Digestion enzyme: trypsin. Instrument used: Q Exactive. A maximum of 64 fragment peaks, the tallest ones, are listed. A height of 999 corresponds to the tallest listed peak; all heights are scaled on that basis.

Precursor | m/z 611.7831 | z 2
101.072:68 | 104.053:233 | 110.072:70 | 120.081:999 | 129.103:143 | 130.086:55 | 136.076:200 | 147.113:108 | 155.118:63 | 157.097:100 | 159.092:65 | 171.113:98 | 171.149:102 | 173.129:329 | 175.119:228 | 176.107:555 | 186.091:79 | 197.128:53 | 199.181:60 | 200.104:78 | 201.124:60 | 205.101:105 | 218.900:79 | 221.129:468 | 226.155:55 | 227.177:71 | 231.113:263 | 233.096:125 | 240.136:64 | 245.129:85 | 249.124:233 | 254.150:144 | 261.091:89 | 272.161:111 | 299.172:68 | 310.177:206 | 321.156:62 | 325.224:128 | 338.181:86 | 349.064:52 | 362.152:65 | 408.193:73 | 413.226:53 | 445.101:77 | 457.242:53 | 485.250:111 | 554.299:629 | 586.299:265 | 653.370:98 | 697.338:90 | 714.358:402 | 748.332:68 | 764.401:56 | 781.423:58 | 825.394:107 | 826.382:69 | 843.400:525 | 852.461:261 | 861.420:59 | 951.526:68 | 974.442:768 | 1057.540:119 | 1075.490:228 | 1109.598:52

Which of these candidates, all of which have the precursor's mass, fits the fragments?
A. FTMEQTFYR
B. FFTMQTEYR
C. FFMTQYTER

A, namely FTMEQTFYR.

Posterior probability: 99%
Peak assignments: 175.119: y1, 338.181: y2, 485.250: y3, 586.299: y4, 714.358: y5, 843.400: y6, 974.442: y7, 1075.490: y8, 249.124: b2, 321.156: y2-NH3, 697.338: y5-NH3, 825.394: y6-H2O, 826.382: y6-NH3, 231.113: b2-H2O, 362.152: b3-H2O, 221.129: a2, 205.101: int. TM-CO, 233.096: int. TM, 261.091: int. ME, 101.072: Imm-Q, 104.053: Imm-M, 120.081: Imm-F, 136.076: Imm-Y
Likely co-fragmented peptide: LGTVAQVPFYK, charge 2, m/z 611.85; its peaks: 147.113: y1, 171.113: b2, 272.161: b3, 310.177: y2, 457.242: y3, 554.299: y4, 653.370: y5, 781.423: y6, 852.461: y7, 951.526: y8, 1109.598: y10